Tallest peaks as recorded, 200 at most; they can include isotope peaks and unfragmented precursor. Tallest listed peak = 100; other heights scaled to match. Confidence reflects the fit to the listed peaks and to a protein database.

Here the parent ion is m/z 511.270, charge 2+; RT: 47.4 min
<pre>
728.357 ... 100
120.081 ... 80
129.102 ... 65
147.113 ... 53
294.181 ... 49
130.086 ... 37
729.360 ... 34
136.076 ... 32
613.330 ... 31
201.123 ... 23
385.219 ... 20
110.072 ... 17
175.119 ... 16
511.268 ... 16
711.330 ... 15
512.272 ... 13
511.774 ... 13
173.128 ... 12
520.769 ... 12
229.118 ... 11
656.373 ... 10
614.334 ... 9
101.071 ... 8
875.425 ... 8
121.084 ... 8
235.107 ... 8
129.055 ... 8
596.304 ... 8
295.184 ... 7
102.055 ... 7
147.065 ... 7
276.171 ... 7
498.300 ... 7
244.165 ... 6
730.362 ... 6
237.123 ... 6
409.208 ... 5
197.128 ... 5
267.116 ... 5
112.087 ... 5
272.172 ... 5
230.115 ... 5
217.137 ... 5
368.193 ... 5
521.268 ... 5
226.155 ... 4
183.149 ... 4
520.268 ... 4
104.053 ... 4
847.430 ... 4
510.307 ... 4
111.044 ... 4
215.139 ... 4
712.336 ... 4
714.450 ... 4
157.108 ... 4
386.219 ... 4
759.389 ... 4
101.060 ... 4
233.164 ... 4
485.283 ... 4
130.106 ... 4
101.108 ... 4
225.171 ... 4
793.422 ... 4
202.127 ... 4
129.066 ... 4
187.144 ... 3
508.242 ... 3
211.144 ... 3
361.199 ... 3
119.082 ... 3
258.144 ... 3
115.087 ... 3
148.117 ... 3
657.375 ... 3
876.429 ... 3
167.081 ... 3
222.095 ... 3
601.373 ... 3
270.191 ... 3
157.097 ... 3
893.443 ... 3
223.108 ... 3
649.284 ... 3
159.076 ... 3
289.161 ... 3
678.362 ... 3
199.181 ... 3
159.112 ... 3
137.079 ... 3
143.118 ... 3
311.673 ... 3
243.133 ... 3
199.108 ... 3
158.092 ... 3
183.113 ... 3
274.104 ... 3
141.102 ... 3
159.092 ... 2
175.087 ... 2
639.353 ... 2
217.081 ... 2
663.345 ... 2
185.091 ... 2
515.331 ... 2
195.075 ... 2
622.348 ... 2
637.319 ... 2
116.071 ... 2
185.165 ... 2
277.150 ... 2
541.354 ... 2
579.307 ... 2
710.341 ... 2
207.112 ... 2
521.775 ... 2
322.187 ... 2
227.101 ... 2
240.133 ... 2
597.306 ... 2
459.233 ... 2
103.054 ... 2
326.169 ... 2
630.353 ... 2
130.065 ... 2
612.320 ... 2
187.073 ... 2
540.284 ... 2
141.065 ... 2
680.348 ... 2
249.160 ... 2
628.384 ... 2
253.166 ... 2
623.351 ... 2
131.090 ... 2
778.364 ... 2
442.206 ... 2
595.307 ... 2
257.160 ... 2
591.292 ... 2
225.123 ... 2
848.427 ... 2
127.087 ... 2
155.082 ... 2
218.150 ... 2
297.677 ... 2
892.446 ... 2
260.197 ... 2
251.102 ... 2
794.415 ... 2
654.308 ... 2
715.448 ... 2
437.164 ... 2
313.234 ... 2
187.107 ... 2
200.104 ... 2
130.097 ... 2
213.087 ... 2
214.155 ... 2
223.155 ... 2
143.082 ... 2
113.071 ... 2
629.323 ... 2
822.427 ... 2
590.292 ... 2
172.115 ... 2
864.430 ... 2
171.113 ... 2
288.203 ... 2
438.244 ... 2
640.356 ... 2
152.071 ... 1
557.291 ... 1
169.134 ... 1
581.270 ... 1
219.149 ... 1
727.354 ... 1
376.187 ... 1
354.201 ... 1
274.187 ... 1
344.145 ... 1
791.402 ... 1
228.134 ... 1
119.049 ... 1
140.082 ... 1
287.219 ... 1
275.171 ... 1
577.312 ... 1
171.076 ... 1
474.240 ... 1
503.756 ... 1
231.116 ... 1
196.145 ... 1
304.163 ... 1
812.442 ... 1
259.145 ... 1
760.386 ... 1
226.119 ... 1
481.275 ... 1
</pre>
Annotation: 101.11 (imm. K), 102.06 (imm. E), 112.09 (imm. R-NH3), 120.08 (imm. F), 121.08 (imm. F isotope), 129.10 (y1-H2O+), 130.09 (y1-NH3+), 131.09 (y1-NH3+ isotope), 147.11 (y1+), 148.12 (y1+ isotope), 201.12 (a2+), 202.13 (a2+ isotope), 229.12 (b2+), 270.19 (LR internal), 276.17 (y2-H2O+), 294.18 (y2+), 295.18 (y2+ isotope), 344.15 (VED internal), 368.19 (b3-NH3+), 385.22 (b3+), 386.22 (b3+ isotope), 409.21 (y3+), 498.30 (LRVE internal), 511.27 (parent++), 511.77 (parent++ isotope), 512.27 (parent++ 2nd isotope), 596.30 (b5-NH3+), 597.31 (b5-NH3+ isotope), 613.33 (b5+), 614.33 (b5+ isotope), 637.32 (y5+), 710.34 (b6-H2O+), 711.33 (b6-NH3+), 712.34 (b6-NH3+ isotope), 728.36 (b6+), 729.36 (b6+ isotope), 730.36 (b6+ 2nd isotope), 793.42 (y6+), 847.43 (a7+), 848.43 (a7+ isotope), 875.43 (b7+), 876.43 (b7+ isotope)
Sequence: DLRVEDFK
ID confidence: fairly high, 95%
Formula: C45H72N12O15
Calculated monoisotopic mass: 1020.5240 Da
Bond coverage: 5 of 7
From protein: Presequence protease, mitochondrial (CG3107, Q9V9E3)
Protein positions: 420-427
Species: Drosophila melanogaster
Neutral mass: 1020.525 Da

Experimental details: The sample analysed here came from Drosophila melanogaster. Digestion protease: trypsin. Instrument: Q Exactive; fragmentation: HCD.